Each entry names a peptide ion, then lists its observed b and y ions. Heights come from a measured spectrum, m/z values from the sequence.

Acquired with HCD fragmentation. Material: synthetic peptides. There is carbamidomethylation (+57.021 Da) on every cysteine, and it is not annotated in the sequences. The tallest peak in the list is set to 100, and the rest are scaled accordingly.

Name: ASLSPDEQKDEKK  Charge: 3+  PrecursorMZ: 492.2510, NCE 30
m_z 147.113 i 16.5 annotation y1, m_z 159.076 i 22.7 annotation b2, m_z 275.208 i 7.2 annotation y2, m_z 558.780 i 96.4 annotation y9++, m_z 602.296 i 100.0 annotation y10++, m_z 658.838 i 45.6 annotation y11++, m_z 702.354 i 24.5 annotation y12++, m_z 1019.500 i 3.6 annotation y8, m_z 1116.553 i 7.0 annotation y9

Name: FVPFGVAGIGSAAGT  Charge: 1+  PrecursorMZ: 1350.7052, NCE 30
m_z 177.087 i 1.6 annotation y2, m_z 247.144 i 13.6 annotation b2, m_z 248.124 i 3.0 annotation y3, m_z 344.197 i 10.0 annotation b3, m_z 406.193 i 6.4 annotation y5, m_z 463.215 i 15.2 annotation y6, m_z 491.265 i 3.2 annotation b4, m_z 548.287 i 58.0 annotation b5, m_z 576.299 i 19.0 annotation y7, m_z 633.320 i 46.6 annotation y8,
m_z 647.355 i 45.0 annotation b6, m_z 704.357 i 39.7 annotation y9, m_z 718.392 i 36.0 annotation b7, m_z 775.414 i 53.5 annotation b8, m_z 803.426 i 6.3 annotation y10, m_z 888.498 i 42.0 annotation b9, m_z 945.519 i 14.0 annotation b10, m_z 1032.551 i 8.4 annotation b11, m_z 1103.588 i 8.5 annotation b12, m_z 1104.568 i 100.0 annotation y13,
m_z 1174.625 i 5.0 annotation b13, m_z 1203.637 i 2.5 annotation y14

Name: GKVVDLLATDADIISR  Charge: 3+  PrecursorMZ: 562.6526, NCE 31
m_z 175.119 i 16.6 annotation y1, m_z 186.124 i 26.3 annotation b2, m_z 244.663 i 3.2 annotation y4++, m_z 262.151 i 28.8 annotation y2, m_z 285.192 i 10.6 annotation b3, m_z 306.689 i 1.2 annotation b6++, m_z 363.231 i 3.6 annotation b7++, m_z 375.235 i 80.9 annotation y3, m_z 384.261 i 17.7 annotation b4, m_z 398.750 i 3.1 annotation b8++,
m_z 445.733 i 3.2 annotation y8++, m_z 488.319 i 66.3 annotation y4, m_z 499.287 i 17.3 annotation b5, m_z 603.346 i 100.0 annotation y5, m_z 612.372 i 68.6 annotation b6, m_z 674.383 i 83.4 annotation y6, m_z 725.456 i 53.4 annotation b7, m_z 789.410 i 81.8 annotation y7, m_z 796.493 i 31.9 annotation b8, m_z 890.458 i 63.3 annotation y8,
m_z 897.540 i 4.1 annotation b9, m_z 961.495 i 39.2 annotation y9, m_z 1012.567 i 8.3 annotation b10, m_z 1074.579 i 1.5 annotation y10, m_z 1198.631 i 11.1 annotation b12, m_z 1311.715 i 1.3 annotation b13

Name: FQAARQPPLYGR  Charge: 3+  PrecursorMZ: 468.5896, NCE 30
m_z 175.119 i 3.0 annotation y1, m_z 232.140 i 0.8 annotation y2, m_z 276.134 i 10.5 annotation b2, m_z 303.174 i 2.1 annotation y5++, m_z 347.171 i 0.5 annotation b3, m_z 351.700 i 6.8 annotation y6++, m_z 395.204 i 4.8 annotation y3, m_z 400.214 i 0.5 annotation b7++, m_z 448.741 i 0.5 annotation b8++, m_z 493.780 i 2.2 annotation y8++,
m_z 508.288 i 4.0 annotation y4, m_z 529.299 i 10.3 annotation y9++, m_z 564.817 i 100.0 annotation y10++, m_z 574.310 i 2.2 annotation b5, m_z 605.341 i 13.3 annotation y5, m_z 628.847 i 32.3 annotation y11++, m_z 702.393 i 14.6 annotation y6, m_z 830.452 i 2.7 annotation y7

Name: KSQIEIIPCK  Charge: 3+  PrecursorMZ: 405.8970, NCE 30
m_z 147.113 i 6.2 annotation y1, m_z 202.602 i 5.4 annotation y3++, m_z 216.134 i 2.4 annotation b2, m_z 259.144 i 1.7 annotation y4++, m_z 293.663 i 0.9 annotation b5++, m_z 307.143 i 24.7 annotation y2, m_z 344.193 i 8.5 annotation b3, m_z 404.196 i 100.0 annotation y3, m_z 457.277 i 15.0 annotation b4, m_z 517.280 i 13.8 annotation y4,
m_z 535.289 i 0.8 annotation b9++, m_z 586.320 i 25.4 annotation b5, m_z 630.364 i 4.3 annotation y5, m_z 699.404 i 24.9 annotation b6

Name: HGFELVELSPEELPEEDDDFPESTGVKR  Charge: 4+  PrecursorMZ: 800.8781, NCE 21
m_z 175.119 i 1.0 annotation y1, m_z 195.088 i 0.6 annotation b2, m_z 292.645 i 0.9 annotation b5++, m_z 342.179 i 2.9 annotation b6++, m_z 406.701 i 13.9 annotation b7++, m_z 437.243 i 1.6 annotation y8++, m_z 463.243 i 23.8 annotation b8++, m_z 506.759 i 28.0 annotation b9++, m_z 510.777 i 2.6 annotation y9++, m_z 574.260 i 17.8 annotation y15+++,
m_z 584.283 i 7.8 annotation b5, m_z 611.955 i 1.8 annotation y16+++, m_z 619.806 i 1.3 annotation b11++, m_z 625.804 i 1.3 annotation y11++, m_z 647.383 i 0.8 annotation y6, m_z 683.351 i 19.8 annotation b6, m_z 684.328 i 13.1 annotation b12++, m_z 730.334 i 100.0 annotation y19+++, m_z 740.870 i 3.3 annotation b13++, m_z 747.839 i 2.5 annotation y13++,
m_z 759.345 i 20.4 annotation y20+++, m_z 776.426 i 0.8 annotation y7, m_z 789.396 i 0.7 annotation b14++, m_z 812.394 i 44.8 annotation b7, m_z 860.887 i 81.5 annotation y15++, m_z 873.479 i 4.7 annotation y8, m_z 917.429 i 10.9 annotation y16++, m_z 918.439 i 4.4 annotation b16++, m_z 925.478 i 23.0 annotation b8, m_z 981.950 i 9.5 annotation y17++,
m_z 1012.510 i 46.4 annotation b9, m_z 1020.547 i 3.2 annotation y9, m_z 1046.471 i 7.1 annotation y18++, m_z 1094.998 i 85.4 annotation y19++, m_z 1135.574 i 1.5 annotation y10, m_z 1138.514 i 17.3 annotation y20++, m_z 1195.056 i 2.6 annotation y21++, m_z 1238.605 i 1.1 annotation b11, m_z 1250.601 i 0.8 annotation y11, m_z 1259.577 i 1.5 annotation y22++,
m_z 1367.648 i 5.7 annotation b12, m_z 1480.732 i 3.2 annotation b13, m_z 1720.766 i 0.6 annotation y15